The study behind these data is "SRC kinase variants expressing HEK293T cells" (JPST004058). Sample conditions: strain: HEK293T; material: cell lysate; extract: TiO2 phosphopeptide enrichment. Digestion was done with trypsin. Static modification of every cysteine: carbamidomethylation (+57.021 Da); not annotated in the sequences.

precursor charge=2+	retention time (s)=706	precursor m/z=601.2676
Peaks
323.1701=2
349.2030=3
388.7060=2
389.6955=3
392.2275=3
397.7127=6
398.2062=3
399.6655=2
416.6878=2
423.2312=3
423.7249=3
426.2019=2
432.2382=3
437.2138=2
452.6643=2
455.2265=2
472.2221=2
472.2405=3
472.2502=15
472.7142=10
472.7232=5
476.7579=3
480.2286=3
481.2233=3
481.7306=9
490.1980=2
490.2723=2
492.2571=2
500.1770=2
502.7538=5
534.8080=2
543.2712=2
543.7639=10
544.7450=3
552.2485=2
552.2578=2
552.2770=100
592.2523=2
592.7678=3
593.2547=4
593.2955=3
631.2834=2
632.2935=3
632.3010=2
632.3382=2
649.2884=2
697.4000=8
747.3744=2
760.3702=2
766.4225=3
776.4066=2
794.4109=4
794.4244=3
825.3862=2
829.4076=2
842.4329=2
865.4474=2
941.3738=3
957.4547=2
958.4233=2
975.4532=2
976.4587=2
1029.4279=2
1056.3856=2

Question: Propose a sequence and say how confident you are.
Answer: (-17.03)-QEPS(+79.97)PKPNNK
ID confidence: 99%

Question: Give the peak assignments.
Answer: 349.20 (y6^2+); 432.24 (y8-H3PO4^2+); 455.23 (y4-NH3); 472.22 (y8-H2O^2+); 472.25 (y4); 472.71 (y8-NH3^2+); 481.22 (y8^2+); 552.28 (parent-H3PO4^2+); 592.25 (parent-H2O^2+); 632.30 (b6-H3PO4); 697.40 (y6); 766.42 (y7-H3PO4); 941.37 (b8)

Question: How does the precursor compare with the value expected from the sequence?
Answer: Calculated m/z 601.2661 implies an error of +2.5 ppm.

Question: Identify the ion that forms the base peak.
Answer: The m/z 552.2770 peak is parent-H3PO4^2+, meaning the whole peptide after loss of phosphoric acid.

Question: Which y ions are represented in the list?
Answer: y4, y6 and y8.